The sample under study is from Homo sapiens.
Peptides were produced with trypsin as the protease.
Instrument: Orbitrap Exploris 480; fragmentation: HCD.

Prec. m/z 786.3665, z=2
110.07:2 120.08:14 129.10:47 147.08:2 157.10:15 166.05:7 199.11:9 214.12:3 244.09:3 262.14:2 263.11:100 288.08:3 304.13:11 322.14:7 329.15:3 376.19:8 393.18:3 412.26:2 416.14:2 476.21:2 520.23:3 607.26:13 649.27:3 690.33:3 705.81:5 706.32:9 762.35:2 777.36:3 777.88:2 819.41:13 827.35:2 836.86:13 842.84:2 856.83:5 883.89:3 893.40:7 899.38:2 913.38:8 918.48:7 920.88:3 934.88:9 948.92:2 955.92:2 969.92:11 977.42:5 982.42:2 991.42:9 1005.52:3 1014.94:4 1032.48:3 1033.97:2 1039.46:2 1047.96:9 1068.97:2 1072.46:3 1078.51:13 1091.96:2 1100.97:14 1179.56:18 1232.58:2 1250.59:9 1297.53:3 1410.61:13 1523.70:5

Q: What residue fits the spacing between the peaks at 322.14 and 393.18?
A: Delta = 71.04; match: alanine (A) (residue mass 71.04).

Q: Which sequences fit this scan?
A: SSFATC[+57.0215]VLVSEEDK
Confidence: 0.99

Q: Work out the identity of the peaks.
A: 120.08 (imm(F)), 129.10 (y1-H2O), 147.08 (a2), 262.14 (y2), 304.13 (b3-H2O), 322.14 (b3), 393.18 (b4), 476.21 (b5-H2O), 520.23 (y4), 607.26 (y5), 690.33 (y12-H2O++), 706.32 (y6), 777.36 (p-H2O++), 819.41 (y7), 918.48 (y8), 1078.51 (y9), 1179.56 (y10), 1232.58 (y11-H2O), 1250.59 (y11)